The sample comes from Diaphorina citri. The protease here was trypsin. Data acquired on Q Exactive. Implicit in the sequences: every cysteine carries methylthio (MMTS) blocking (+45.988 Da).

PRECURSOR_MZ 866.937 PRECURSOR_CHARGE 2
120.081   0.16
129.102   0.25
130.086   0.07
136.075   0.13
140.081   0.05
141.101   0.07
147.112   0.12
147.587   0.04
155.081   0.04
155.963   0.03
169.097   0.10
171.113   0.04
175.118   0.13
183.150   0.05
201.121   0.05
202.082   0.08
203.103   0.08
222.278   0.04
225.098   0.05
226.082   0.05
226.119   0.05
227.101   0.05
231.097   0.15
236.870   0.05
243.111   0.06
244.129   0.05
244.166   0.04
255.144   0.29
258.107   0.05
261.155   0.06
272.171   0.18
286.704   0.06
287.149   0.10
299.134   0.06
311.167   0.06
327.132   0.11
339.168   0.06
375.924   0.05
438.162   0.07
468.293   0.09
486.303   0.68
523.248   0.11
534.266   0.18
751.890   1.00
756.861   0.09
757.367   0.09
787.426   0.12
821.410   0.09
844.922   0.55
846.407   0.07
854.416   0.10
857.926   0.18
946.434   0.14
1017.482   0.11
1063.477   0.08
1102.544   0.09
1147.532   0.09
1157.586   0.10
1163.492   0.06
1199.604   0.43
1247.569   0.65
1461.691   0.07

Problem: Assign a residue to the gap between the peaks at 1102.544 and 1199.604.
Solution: Measured gap 97.060 versus residue mass 97.053: a match to proline (P).

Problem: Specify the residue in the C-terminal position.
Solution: It is arginine (R).

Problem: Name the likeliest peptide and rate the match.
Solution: TEFRPWEVSDLTPR 0.99

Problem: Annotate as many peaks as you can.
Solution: 120.081 = imm F, 175.118 = y1, 203.103 = a2, 231.097 = b2, 255.144 = y2-NH3, 272.171 = y2, 468.293 = y4-H2O, 486.303 = y4, 534.266 = b4, 751.890 = y12 2+, 787.426 = y7, 857.926 = parent-H2O 2+, 946.434 = b7, 1102.544 = y9, 1199.604 = y10, 1247.569 = b10, 1461.691 = b12